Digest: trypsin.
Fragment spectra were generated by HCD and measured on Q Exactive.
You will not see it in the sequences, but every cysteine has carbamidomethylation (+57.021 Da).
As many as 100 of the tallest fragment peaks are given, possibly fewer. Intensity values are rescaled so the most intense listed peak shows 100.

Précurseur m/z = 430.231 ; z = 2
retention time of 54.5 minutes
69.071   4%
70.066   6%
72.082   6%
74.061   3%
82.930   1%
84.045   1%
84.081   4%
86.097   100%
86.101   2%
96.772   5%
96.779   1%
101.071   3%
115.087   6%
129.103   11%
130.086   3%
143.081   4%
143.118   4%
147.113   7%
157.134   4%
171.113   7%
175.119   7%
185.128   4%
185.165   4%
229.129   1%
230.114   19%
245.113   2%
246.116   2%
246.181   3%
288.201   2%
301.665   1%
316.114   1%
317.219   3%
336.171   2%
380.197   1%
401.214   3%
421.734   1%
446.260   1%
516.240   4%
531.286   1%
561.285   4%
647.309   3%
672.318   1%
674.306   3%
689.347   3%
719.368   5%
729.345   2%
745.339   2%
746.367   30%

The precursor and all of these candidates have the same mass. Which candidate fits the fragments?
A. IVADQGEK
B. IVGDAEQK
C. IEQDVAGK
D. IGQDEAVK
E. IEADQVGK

D: IGQDEAVK. The counts of b and y ions that match are 3 for A, 3 for B, 2 for C, 8 for D and 2 for E.

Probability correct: 99%
Identified fragments:
86.10	imm(L/I)
746.37	y7
129.10	y1-H2O
147.11	y1
171.11	b2
72.08	imm(V)
84.08	imm(K-NH3)
561.29	y5
143.12	a2
246.18	y2
130.09	y1-NH3
689.35	y6
101.07	imm(Q)
317.22	y3
336.17	y6-H2O^2
729.35	y7-NH3
84.05	imm(E-H2O)
316.11	int(DEA)
672.32	y6-NH3
446.26	y4